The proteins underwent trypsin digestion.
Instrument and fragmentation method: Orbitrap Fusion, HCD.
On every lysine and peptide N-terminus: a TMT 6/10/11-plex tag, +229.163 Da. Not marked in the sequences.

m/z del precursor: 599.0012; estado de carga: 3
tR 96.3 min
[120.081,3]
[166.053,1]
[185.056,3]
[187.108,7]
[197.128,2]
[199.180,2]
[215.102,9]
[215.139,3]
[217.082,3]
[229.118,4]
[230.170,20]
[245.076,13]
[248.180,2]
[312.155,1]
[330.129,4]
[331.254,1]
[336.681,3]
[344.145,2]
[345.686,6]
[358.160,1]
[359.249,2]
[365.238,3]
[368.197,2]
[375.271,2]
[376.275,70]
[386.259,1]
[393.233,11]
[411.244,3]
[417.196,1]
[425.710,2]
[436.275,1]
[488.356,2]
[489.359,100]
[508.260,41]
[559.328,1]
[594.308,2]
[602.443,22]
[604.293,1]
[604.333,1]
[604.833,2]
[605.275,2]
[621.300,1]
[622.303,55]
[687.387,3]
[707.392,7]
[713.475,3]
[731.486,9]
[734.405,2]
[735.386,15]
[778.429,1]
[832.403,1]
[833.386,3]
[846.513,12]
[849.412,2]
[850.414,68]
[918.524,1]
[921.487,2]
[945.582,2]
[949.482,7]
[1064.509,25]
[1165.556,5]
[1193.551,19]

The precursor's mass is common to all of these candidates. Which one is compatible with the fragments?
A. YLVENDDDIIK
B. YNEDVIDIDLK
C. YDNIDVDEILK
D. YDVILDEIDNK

C, namely YDNIDVDEILK. How many b and y ions match? 5 for A, 5 for B, 14 for C and 3 for D.

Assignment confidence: 99%
Interpreted peaks: DV-CO internal (187.108); DV internal (215.102); DE-CO internal (217.082); ID internal (229.118); intact tag (230.170); DE internal (245.076); DVD internal (330.129); VDE internal (344.145); DEI internal (358.160); y1-NH3+ (359.249); a1+ (365.238); y1+ (376.275); b1+ (393.233); y2+ (489.359); b2+ (508.260); a3+ (594.308); y3+ (602.443); b3-H2O+ (604.293); b3-NH3+ (605.275); b3+ (622.303); a4+ (707.392); y4-H2O+ (713.475); y4+ (731.486); b4+ (735.386); b5-H2O+ (832.403); b5-NH3+ (833.386); y5+ (846.513); b5+ (850.414); a6+ (921.487); y6+ (945.582); b6+ (949.482); b7+ (1064.509); a8+ (1165.556); b8+ (1193.551)